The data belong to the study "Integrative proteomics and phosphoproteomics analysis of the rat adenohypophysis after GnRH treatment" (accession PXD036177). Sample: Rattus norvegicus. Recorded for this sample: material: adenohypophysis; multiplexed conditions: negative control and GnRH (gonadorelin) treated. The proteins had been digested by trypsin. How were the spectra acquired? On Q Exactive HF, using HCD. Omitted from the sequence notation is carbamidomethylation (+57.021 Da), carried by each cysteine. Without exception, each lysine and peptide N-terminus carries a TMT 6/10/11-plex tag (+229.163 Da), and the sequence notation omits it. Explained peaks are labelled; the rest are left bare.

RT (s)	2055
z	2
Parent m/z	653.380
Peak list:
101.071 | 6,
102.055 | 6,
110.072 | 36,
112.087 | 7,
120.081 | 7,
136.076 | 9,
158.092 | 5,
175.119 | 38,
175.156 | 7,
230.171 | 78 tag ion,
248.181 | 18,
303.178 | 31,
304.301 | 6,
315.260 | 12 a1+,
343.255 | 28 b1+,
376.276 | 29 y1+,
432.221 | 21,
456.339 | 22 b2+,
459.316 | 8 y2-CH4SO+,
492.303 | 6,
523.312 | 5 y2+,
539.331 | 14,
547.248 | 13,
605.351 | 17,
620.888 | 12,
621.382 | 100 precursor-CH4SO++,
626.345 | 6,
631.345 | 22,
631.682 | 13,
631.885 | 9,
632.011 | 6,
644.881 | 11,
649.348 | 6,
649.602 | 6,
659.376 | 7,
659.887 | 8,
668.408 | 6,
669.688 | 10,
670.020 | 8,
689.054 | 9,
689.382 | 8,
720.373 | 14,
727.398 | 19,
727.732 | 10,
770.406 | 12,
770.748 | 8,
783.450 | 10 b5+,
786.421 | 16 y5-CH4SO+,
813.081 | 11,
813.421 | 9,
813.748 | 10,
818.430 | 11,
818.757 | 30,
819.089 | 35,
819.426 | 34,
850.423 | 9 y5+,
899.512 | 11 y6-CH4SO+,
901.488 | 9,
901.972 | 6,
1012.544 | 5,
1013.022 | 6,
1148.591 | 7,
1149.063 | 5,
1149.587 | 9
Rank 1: LLPDDM(+15.99)K [0.90]
Modified residues: oxidation on M6 | Formula: C52[13C]8H102N10[15N]2O17S | Calculated mass: 1304.7416 Da | Explained intensity: 34% | Bonds covered: 4 of 6 | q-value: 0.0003 | Protein match: Long-chain-fatty-acid--CoA ligase 5 (Acsl5, O88813) | Position in protein: 335-341 | Residues whose order the peaks leave open: P3-D5